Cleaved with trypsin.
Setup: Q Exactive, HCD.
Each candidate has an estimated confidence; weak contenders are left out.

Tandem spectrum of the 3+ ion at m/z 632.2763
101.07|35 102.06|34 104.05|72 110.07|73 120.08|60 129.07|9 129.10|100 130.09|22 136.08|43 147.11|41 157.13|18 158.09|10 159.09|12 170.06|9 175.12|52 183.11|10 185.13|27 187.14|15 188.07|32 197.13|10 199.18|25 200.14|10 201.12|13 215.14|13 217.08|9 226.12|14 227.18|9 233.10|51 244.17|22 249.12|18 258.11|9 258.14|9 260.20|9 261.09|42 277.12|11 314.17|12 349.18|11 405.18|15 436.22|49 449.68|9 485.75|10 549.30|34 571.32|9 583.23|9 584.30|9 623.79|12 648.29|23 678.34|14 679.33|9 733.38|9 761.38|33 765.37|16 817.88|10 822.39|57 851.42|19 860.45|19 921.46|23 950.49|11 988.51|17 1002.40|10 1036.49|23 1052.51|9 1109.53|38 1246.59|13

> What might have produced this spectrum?
MEMEQHGMVGSEISSSR
Match confidence: 0.99
Lower-ranked matches: none

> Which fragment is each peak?
y1 = 175.12; y3 = 349.18; y4 = 436.22; y5 = 549.30; y6 = 678.34; y7 = 765.37; y8 = 822.39; y9 = 921.46; y10 = 1052.51; y11 = 1109.53; y12 = 1246.59; y12^2 = 623.79; b2 = 261.09; y1-17 = 158.09; a2 = 233.10; immonium Q = 101.07; immonium E = 102.06; immonium M = 104.05; immonium H = 110.07